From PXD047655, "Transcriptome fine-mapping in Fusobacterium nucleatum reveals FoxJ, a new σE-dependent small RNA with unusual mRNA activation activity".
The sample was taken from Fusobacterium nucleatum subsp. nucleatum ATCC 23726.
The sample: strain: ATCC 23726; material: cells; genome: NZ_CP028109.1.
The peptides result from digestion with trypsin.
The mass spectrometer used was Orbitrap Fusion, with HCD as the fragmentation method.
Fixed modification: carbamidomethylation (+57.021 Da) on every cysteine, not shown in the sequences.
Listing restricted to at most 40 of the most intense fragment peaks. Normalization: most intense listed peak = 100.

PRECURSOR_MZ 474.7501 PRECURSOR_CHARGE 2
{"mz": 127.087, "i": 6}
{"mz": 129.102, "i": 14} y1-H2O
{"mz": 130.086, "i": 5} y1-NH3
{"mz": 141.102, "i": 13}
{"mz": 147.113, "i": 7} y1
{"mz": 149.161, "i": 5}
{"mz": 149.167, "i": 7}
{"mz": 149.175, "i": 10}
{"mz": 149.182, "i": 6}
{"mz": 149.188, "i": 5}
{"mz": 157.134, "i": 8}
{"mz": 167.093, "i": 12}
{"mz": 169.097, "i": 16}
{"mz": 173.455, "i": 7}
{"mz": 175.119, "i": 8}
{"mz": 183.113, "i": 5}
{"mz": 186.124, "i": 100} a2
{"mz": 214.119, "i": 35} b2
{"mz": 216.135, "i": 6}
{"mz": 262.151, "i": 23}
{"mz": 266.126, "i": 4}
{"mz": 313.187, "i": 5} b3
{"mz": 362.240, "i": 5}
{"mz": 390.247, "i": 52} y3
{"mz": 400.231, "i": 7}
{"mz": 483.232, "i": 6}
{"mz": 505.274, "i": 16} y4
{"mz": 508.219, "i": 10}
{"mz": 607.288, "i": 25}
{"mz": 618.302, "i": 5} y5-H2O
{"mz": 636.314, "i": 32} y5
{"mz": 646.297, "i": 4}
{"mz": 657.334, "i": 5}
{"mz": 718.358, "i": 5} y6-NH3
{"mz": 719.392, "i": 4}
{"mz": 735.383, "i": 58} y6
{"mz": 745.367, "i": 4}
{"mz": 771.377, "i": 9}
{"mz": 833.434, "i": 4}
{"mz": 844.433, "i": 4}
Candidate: NVVMDSRK, probability 99%
PTMs: none; Theoretical neutral mass: 947.4859 Da; Organism: Fusobacterium nucleatum; Observed mass: 947.486 Da; Order not shown by the fragments: N1-V2, S6-R7